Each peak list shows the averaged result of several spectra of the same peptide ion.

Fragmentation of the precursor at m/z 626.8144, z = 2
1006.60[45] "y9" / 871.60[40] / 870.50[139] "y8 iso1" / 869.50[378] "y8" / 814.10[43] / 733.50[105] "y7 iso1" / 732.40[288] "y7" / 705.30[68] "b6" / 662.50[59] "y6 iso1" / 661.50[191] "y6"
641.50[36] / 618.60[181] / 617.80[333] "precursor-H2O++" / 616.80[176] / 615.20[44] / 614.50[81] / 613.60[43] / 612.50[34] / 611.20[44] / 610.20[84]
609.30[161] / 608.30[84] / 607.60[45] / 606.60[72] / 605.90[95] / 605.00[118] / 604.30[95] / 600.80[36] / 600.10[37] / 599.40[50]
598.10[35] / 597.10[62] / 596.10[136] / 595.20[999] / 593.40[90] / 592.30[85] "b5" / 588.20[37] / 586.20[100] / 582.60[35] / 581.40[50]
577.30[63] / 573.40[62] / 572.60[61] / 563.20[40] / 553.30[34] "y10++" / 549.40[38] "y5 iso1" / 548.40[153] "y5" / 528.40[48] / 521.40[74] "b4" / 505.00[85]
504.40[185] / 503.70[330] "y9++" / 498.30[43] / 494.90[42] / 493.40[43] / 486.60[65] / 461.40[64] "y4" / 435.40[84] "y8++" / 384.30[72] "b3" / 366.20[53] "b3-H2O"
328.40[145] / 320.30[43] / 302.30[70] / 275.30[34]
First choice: M[Oxidation]VHHALSSAQR - very strong
Share of listed intensity explained: 38%
Bond coverage: 7 of 10
Stretches of unproven order: S8-R11

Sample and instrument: The biological source of the sample is Rattus norvegicus. Peptides were fragmented with CID. Fragment m/z values are accurate only to about 0.5.